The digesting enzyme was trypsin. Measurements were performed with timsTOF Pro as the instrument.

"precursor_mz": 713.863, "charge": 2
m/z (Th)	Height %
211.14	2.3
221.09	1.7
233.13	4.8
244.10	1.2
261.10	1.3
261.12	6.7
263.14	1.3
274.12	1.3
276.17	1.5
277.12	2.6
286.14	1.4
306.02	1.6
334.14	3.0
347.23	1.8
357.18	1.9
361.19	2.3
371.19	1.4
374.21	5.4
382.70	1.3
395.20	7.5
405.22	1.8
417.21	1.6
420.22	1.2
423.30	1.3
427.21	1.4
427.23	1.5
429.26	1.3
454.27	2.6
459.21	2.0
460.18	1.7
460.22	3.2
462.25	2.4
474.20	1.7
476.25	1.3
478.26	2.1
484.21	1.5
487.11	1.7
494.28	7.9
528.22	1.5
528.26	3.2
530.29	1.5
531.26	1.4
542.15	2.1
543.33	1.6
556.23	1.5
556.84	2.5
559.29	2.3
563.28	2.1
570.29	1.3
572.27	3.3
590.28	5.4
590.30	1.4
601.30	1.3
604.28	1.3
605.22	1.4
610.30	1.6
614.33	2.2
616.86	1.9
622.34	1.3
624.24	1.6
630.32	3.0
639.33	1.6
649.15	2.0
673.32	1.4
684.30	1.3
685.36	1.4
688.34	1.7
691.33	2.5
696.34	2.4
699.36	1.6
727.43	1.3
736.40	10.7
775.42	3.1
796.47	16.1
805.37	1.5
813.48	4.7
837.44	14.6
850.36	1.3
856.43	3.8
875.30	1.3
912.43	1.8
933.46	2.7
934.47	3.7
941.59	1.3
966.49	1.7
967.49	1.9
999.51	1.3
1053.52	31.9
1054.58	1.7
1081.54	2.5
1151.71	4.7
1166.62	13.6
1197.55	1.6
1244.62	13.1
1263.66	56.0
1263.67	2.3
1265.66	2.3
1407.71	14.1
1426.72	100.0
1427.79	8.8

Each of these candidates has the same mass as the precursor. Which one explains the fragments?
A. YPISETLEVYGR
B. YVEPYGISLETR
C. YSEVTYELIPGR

A, that is, YPISETLEVYGR.

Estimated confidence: secure
Ions assigned:
ion	m/z
a2	233.13
b2	261.12
b3	374.21
y3	395.20
y4	494.28
int(PISET)	528.26
b5-H2O	572.27
b5	590.28
b6-H2O	673.32
b6	691.33
y6	736.40
y7	837.44
b8	933.46
y8	966.49
y8 isotope	967.49
y9	1053.52
y10	1166.62
y11	1263.66
prec	1426.72